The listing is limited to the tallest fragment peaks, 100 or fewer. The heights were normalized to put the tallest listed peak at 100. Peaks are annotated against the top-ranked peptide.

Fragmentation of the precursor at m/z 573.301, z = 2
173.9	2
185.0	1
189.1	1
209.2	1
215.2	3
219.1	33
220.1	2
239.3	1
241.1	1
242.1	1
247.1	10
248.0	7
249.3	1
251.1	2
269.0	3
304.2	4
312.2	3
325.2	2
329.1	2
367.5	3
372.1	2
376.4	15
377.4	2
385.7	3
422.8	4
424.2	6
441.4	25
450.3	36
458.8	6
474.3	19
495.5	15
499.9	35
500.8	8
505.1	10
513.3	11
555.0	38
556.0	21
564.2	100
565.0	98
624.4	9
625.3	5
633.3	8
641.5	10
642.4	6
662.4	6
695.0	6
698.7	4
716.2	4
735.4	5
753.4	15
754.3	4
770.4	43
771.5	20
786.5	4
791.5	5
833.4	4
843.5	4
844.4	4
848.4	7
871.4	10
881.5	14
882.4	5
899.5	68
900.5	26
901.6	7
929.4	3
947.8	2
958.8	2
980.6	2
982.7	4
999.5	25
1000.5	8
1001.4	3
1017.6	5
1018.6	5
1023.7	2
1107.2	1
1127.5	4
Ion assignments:
376.4  y3 +TKK
513.3  y4 +H
641.5  y5 +Q
770.4  y6 +E
899.5  y7 +E
450.3  y7(2+)
499.9  y8(2+) +V
247.1  b2 +FV
505.1  b4 +EE
633.3  b5 +Q
871.4  b7 +HT
999.5  b8 +K
624.4  y5-17
881.5  y7-18
441.4  y7-18(2+)
219.1  a2
843.5  a7
753.4  y6-17 or b6-17
564.2  p-18(2+)
377.4  y3+i
625.3  y5-17+i
642.4  y5+i
771.5  y6+i
900.5  y7+i
1000.5  b8+i
Top candidate: FVEEQHTKK (99%)
PTMs: none | Chemical formula: C51H80N14O16 | Intensity explained: 60% | Bonds covered: 8 of 8 | Species: Homo sapiens | Neutral mass: 1144.587 Da | Order taken from the database: none

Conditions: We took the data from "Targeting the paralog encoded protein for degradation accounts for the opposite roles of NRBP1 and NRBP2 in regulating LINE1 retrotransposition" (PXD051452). Organism(s): Homo sapiens. Sample conditions: strain: MCF-7; material: cells; extract: immunoprecipitate, in-gel trypsin digest. Digestion: trypsin. Expect fragment mass errors of up to 0.5 m/z.